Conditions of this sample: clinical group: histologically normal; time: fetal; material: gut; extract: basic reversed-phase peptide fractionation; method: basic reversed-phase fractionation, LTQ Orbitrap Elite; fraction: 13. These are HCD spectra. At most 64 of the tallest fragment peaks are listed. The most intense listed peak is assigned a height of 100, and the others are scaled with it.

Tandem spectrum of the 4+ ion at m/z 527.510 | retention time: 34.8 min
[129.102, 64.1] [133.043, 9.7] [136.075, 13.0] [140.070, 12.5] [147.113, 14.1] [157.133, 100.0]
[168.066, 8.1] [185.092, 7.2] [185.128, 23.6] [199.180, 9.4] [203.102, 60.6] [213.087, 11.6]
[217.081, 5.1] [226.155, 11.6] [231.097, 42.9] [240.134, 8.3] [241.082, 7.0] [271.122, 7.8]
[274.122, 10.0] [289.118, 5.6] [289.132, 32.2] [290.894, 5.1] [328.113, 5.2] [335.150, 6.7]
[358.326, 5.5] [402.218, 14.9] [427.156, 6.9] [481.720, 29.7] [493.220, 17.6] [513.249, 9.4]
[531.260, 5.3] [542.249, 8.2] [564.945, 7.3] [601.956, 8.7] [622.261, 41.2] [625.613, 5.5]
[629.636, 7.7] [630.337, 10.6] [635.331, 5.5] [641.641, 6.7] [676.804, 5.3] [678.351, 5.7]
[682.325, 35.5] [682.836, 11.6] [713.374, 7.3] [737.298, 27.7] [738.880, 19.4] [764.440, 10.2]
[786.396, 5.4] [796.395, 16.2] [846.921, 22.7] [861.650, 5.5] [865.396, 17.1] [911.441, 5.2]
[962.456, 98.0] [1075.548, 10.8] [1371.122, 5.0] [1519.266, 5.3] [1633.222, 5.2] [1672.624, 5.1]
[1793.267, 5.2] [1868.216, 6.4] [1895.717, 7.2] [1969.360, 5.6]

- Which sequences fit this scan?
  1. ALTETDIC[Carbamidomethyl]KLPKDEGTC[Carbamidomethyl]R (99%)

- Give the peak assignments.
  133.043 = Imm-C(cam); 157.133 = a2; 185.128 = b2; 203.102 = int. TE-CO; 213.087 = int. TE-H2O; 217.081 = int. TD; 226.155 = int. PK; 231.097 = int. TE; 274.122 = int. IC[Carbamidomethyl]; 289.132 = y7+++; 335.150 = y2; 402.218 = int. IC[Carbamidomethyl]K; 481.720 = y8++; 493.220 = y4; 531.260 = y13+++; 564.945 = y14+++; 622.261 = y5; 641.641 = y16+++; 682.325 = y11++; 737.298 = y6; 738.880 = y12++; 796.395 = y13++; 846.921 = y14++; 865.396 = y7; 911.441 = y15++; 962.456 = y8